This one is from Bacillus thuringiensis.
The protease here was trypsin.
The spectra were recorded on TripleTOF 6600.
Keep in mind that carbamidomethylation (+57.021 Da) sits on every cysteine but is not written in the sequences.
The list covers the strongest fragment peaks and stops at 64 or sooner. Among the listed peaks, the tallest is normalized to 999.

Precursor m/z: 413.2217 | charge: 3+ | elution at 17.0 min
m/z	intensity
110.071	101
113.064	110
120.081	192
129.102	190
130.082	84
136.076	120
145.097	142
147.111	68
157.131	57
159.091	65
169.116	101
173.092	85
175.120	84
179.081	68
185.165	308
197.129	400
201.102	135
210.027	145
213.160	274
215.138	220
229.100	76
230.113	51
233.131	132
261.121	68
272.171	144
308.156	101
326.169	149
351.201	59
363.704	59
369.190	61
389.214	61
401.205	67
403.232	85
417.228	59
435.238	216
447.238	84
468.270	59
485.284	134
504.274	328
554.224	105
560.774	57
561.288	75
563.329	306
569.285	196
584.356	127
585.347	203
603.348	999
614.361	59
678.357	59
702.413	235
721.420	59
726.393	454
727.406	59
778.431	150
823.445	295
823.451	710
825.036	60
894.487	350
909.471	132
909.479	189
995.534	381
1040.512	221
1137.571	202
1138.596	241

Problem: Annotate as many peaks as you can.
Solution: {"175.120": "y1", "272.171": "y2", "435.238": "y3", "563.329": "y4", "726.393": "y5", "363.704": "y5²⁺", "823.445": "y6", "894.487": "y7", "995.534": "y8", "417.228": "y3-H2O", "326.169": "b3-H2O", "215.138": "a2", "136.076": "imm. Y"}

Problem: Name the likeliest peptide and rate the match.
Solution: ELTAPYKYPR
How sure: 99%

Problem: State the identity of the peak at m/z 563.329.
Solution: m/z: 563.329 | Ion: y4 | Description: the last 4 residues (KYPR), charge 1+

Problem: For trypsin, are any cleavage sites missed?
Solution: Missed after K7; count 1.

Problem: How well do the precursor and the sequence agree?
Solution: The expected m/z is 413.2240, making the error -5.6 ppm.

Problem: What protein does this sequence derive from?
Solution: Acetyl-CoA synthetase (EC910_104154, A0A4R4BH07), residues 489 to 498; the same sequence is also encoded elsewhere (other genes: 20).